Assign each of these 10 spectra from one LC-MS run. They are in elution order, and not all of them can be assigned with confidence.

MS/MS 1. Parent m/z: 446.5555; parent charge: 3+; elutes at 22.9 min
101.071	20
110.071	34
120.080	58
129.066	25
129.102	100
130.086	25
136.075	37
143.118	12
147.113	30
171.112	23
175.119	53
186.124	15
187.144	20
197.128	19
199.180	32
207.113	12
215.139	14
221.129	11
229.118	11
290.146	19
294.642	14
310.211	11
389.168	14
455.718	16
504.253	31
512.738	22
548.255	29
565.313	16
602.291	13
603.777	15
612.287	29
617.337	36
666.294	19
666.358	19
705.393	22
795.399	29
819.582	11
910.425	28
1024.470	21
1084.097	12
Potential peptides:
* LGAANDETFKDR isolated at M+1: 0.99
Explained intensity: 40% | Observed mass: 1336.645 Da (M+1 peak) | Order taken from the database: F9-K10
Fragment matches:
175.119	y1
290.146	y2
565.313	y4
666.358	y5
795.399	y6
910.425	y7
455.718	y7++
1024.470	y8
512.738	y8++
548.255	y9++
612.287	y11++
171.112	b2
603.777	y11-NH3++
143.118	a2
120.080	immonium F

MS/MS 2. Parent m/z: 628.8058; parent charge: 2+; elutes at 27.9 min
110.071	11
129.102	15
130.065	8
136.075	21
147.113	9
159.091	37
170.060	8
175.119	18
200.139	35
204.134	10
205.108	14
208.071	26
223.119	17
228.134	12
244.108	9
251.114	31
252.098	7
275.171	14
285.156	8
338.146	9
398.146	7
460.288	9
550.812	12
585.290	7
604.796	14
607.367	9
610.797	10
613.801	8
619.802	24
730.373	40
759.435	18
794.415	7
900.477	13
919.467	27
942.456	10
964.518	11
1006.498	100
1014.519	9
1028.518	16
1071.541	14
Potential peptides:
* [+26.0157]-SHSC[+57.0215]GLEATLR: 0.45
Observed mass: 1255.597 Da
Fragment matches:
175.119	y1
460.288	y4
759.435	y7
919.467	y8
1006.498	y9
251.114	b2
338.146	b3
223.119	a2
619.802	p-H2O++
110.071	immonium H

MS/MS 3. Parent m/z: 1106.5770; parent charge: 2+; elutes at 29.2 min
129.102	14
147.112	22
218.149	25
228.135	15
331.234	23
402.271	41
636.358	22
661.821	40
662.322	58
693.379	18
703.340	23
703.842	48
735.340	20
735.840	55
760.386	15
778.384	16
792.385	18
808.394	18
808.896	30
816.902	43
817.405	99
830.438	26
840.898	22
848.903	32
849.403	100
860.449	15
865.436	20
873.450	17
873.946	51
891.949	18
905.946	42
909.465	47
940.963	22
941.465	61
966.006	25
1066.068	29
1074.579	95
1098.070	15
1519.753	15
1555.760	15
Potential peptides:
* RHTLQGHGSSFNM[+15.9949]INIALAK isolated at M+1: 0.95
Explained intensity: 44% | Observed mass: 2211.139 Da (M+1 peak) | Order taken from the database: R1-Q5, G8-N12, I14-N15
Fragment matches:
147.112	y1
218.149	y2
331.234	y3
402.271	y4
636.358	b5
693.379	b6
830.438	b7
661.821	b12++
735.340	b13++
848.903	b15++
940.963	b17++
129.102	y1-H2O
662.322	b12++ isotope
735.840	b13++ isotope
849.403	b15++ isotope
941.465	b17++ isotope

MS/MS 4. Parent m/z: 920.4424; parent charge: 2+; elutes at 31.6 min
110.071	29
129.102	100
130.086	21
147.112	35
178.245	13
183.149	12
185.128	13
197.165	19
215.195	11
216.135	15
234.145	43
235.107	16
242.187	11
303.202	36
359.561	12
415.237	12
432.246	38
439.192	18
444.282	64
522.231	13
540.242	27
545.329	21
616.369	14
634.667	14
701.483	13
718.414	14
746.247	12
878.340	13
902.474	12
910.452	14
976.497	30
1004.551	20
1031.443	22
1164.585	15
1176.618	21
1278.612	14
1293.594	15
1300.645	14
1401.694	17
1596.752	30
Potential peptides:
* GTE[+14.0157]HTFQTDYTTPLSK: 0.35
Observed mass: 1838.870 Da
Fragment matches:
147.112	y1
234.145	y2
444.282	y4
545.329	y5
1300.645	y11
1401.694	y12
439.192	b4
540.242	b5
1031.443	b9
129.102	y1-H2O
130.086	y1-NH3
216.135	y2-H2O
522.231	b5-H2O
110.071	immonium H

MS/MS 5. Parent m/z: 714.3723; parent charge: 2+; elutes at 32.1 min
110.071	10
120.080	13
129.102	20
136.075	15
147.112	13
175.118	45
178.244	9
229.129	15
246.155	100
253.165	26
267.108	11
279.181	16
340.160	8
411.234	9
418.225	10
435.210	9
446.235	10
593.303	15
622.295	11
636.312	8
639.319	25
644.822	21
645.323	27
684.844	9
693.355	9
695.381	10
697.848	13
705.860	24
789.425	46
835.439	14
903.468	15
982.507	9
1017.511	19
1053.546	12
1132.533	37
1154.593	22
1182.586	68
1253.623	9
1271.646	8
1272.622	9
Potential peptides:
* [+26.0157]-LRDNNPVFAEAR: 0.85
Explained intensity: 77% | Observed mass: 1426.730 Da | Order taken from the database: P6-V7
Fragment matches:
175.118	y1
246.155	y2
446.235	y4
593.303	y5
789.425	y7
903.468	y8
1017.511	y9
1132.533	y10
644.822	y11++
411.234	b3
639.319	b5
835.439	b7
418.225	b7++
982.507	b8
1053.546	b9
1182.586	b10
1253.623	b11
229.129	y2-NH3
636.312	y11-NH3++
279.181	b2-NH3
622.295	b5-NH3
1154.593	a10
705.860	p-NH3++
120.080	immonium F
645.323	y11++ isotope

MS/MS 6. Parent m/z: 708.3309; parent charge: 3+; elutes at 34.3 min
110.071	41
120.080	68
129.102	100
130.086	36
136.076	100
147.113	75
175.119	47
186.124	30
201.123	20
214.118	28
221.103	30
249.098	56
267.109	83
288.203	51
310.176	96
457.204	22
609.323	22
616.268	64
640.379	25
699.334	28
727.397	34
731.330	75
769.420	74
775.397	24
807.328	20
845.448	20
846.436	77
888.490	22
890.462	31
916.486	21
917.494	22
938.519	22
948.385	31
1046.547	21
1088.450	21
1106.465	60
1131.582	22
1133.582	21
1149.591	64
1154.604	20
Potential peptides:
* RGVVVEEFTGTGC[+57.0215]PW[+15.9949]C[+57.0215]PR: 0.30
Observed mass: 2121.971 Da
Fragment matches:
175.119	y1
731.330	y5
948.385	y7
1106.465	y9
640.379	b6
769.420	b7
916.486	b8
616.268	y4-H2O
1088.450	y9-H2O
888.490	a8
120.080	immonium F
917.494	b8 isotope

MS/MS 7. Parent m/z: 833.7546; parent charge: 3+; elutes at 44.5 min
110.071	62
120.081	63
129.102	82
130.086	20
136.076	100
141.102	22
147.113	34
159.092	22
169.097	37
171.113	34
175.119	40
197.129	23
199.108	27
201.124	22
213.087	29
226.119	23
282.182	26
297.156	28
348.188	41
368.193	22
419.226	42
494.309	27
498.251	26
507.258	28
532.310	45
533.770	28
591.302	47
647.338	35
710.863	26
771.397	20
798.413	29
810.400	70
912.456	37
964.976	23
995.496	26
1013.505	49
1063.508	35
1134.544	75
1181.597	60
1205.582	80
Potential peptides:
* TPTTFHLNTPALAAN[-17.0265]GVYDLANSK: 0.70
Observed mass: 2498.242 Da
Fragment matches:
147.113	y1
348.188	y3
419.226	y4
532.310	y5
647.338	y6
810.400	y7
1063.508	y10
1134.544	y11
1205.582	y12
199.108	b2
798.413	b7
912.456	b8
1013.505	b9
507.258	b9++
1181.597	b11
591.302	b11++
129.102	y1-H2O
130.086	y1-NH3
995.496	b9-H2O
498.251	b9-H2O++
171.113	a2
141.102	int PA-CO
169.097	int PA
282.182	int PAL
110.071	immonium H
120.081	immonium F
136.076	immonium Y

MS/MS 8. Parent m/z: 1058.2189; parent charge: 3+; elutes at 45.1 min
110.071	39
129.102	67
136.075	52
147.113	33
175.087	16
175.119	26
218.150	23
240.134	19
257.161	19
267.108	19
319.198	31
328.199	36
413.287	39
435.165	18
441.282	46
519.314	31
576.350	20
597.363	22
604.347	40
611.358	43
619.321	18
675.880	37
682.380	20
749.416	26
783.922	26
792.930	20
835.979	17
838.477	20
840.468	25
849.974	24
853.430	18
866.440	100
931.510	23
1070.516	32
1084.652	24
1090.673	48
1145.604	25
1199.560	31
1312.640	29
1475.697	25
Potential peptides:
* KGAAIYKPAALHEFSLYLEGEW[+15.9949]YSLTAK: 0.70
Observed mass: 3171.635 Da
Fragment matches:
147.113	y1
218.150	y2
319.198	y3
519.314	y5
682.380	y6
1070.516	y9
1199.560	y10
1312.640	y11
1475.697	y12
257.161	b3
328.199	b4
441.282	b5
604.347	b6
1084.652	b11
611.358	b12++
675.880	b13++
749.416	b14++
792.930	b15++
129.102	y1-H2O
866.440	y7-H2O
240.134	b3-NH3
783.922	b15-H2O++
840.468	b16-H2O++
413.287	a5
576.350	a6
267.108	int HE
619.321	int PAALHE
110.071	immonium H
136.075	immonium Y

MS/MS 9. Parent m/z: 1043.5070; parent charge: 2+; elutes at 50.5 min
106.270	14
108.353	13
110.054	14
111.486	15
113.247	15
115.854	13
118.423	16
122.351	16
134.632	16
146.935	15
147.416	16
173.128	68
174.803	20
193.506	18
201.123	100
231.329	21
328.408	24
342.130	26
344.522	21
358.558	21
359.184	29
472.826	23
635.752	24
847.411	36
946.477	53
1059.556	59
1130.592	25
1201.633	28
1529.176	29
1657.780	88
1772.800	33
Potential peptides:
* TVLDPEDDAAIVNLGEGW[+15.9949]R: 0.35
Observed mass: 2084.999 Da
Fragment matches:
847.411	y7
946.477	y8
1059.556	y9
1130.592	y10
1201.633	y11
1657.780	y15
1772.800	y16
201.123	b2
359.184	y2-H2O
173.128	a2
342.130	int DPE

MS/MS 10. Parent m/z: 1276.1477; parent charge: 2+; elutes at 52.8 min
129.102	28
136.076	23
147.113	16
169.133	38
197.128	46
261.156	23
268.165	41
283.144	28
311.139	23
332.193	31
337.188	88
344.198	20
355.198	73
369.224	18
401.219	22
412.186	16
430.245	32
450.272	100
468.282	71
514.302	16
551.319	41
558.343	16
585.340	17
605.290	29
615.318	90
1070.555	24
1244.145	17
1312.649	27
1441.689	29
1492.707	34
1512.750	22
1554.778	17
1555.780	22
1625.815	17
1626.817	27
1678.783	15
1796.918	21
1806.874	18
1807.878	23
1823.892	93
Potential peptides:
* [+26.0157]-LGASLM[+15.9949]IPVDEFNRFTISADANK: 0.90
Explained intensity: 66% | Observed mass: 2550.281 Da | Order taken from the database: L1-G2, P8-D10, E11-I17, S18-D20
Fragment matches:
147.113	y1
261.156	y2
332.193	y3
605.290	y6
1512.750	y13
1823.892	y16
197.128	b2
268.165	b3
355.198	b4
468.282	b5
615.318	b6
129.102	y1-H2O
1806.874	y16-NH3
337.188	b4-H2O
450.272	b5-H2O
551.319	b6-CH4SO
169.133	a2
1244.145	p-CH4SO++
1807.878	y16-NH3 isotope

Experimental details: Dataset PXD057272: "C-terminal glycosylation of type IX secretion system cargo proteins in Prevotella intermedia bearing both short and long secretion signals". Taxon: Prevotella intermedia ATCC 25611 = DSM 20706. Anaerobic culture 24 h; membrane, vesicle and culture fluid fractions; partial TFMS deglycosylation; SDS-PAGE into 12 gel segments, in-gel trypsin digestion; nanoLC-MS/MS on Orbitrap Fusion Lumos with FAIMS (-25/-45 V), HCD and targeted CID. The peptides come from proteins digested with trypsin. MS instrument: Orbitrap Fusion Lumos.